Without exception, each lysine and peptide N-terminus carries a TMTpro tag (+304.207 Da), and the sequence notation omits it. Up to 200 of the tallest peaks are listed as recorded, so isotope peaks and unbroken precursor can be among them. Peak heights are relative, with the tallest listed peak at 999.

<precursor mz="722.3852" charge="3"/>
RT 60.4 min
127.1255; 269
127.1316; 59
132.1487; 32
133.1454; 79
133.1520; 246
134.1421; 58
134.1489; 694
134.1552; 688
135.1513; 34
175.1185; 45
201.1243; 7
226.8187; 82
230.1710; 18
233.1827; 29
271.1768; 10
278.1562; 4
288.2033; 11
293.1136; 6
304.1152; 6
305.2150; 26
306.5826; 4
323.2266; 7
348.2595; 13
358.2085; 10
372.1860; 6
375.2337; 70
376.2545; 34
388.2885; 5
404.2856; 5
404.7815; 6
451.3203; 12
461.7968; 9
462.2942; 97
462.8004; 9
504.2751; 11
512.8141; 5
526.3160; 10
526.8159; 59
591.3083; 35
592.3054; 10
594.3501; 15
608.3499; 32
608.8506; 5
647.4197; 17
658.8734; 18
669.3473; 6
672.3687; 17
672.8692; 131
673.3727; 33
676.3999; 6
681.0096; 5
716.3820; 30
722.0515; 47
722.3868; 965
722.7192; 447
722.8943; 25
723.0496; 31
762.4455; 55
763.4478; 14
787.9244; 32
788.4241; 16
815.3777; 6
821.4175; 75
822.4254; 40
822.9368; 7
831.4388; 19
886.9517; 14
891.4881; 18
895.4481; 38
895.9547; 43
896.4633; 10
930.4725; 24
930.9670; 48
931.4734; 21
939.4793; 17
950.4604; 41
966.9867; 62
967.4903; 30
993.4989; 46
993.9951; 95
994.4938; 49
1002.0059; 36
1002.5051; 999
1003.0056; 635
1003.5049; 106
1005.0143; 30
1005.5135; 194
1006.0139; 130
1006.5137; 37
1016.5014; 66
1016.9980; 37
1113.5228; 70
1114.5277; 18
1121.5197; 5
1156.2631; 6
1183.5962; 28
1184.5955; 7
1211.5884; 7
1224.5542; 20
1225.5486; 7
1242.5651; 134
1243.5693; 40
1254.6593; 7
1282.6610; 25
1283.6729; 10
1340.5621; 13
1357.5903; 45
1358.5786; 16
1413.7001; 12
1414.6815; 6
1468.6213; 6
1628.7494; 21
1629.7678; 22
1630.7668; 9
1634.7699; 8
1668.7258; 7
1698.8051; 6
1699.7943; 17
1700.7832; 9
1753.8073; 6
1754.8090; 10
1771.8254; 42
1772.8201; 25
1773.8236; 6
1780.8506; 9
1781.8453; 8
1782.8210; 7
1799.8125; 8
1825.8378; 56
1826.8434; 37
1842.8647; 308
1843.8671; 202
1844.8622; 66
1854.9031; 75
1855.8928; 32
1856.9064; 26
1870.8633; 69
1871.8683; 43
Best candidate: AKDEYEVMSESIR
Reliability: 99%
Mods: only the fixed ones
Molecular formula: C81[13C]14H155N19[15N]4O31S
Theoretical neutral mass: 2164.1331 Da
Mass error: +0.3 ppm
Bonds covered: 11 of 12
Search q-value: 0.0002
Source protein: Chromosome partition protein Smc (smc, Q6MNS9)
Location: 904-916
Protein's organism: Bdellovibrio bacteriovorus
Residues whose order the peaks leave open: V7-M8
Annotated peaks:
m/z 722.3868: prec+++
m/z 134.1489: tag reporter
m/z 134.1552: tag reporter
m/z 722.7192: prec+++ 13C
m/z 127.1255: tag reporter
m/z 133.1520: tag reporter
m/z 1242.5651: y10
m/z 672.8692: b6++
m/z 462.2942: b3++
m/z 133.1454: tag reporter
m/z 821.4175: y7
m/z 1113.5228: y9
m/z 375.2337: y3
m/z 526.8159: b4++
m/z 127.1316: tag reporter
m/z 134.1421: tag reporter
m/z 930.9670: b11-NH3++
m/z 175.1185: y1
m/z 1357.5903: y11
m/z 895.9547: y12++ 13C
m/z 950.4604: y8
m/z 1243.5693: y10 13C
m/z 822.4254: y7 13C
m/z 895.4481: y12++
m/z 591.3083: y5
m/z 376.2545: b1
m/z 135.1513: tag reporter
m/z 673.3727: b6++ 13C
m/z 132.1487: tag reporter
m/z 787.9244: b8++
m/z 608.3499: b5++
m/z 723.0496: prec+++ 13C2
m/z 716.3820: prec-H2O+++
m/z 305.2150: whole tag
m/z 930.4725: b11-H2O++
m/z 931.4734: b11-NH3++ 13C
m/z 1224.5542: y10-H2O
m/z 831.4388: b9++
m/z 1114.5277: y9 13C
m/z 939.4793: b11++
m/z 788.4241: b8++ 13C
m/z 886.9517: b10-H2O++
m/z 1340.5621: y11-NH3
m/z 348.2595: a1
m/z 288.2033: y2
m/z 504.2751: y4
m/z 271.1768: y2-NH3
m/z 896.4633: y12++ 13C2
m/z 358.2085: y3-NH3
m/z 462.8004: b3++ 13C
m/z 1225.5486: y10-H2O 13C
m/z 404.7815: b2++
m/z 304.1152: int SES
m/z 608.8506: b5++ 13C

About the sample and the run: Organism(s): Bdellovibrio bacteriovorus HD100. Sample conditions: strain: HD100 and K-12 MG1655; material: cell pellet; genotype: wild type; medium: Ca/HEPES buffer. Digestion of the proteins employed trypsin. Mass spectrometer used: Orbitrap Fusion Lumos.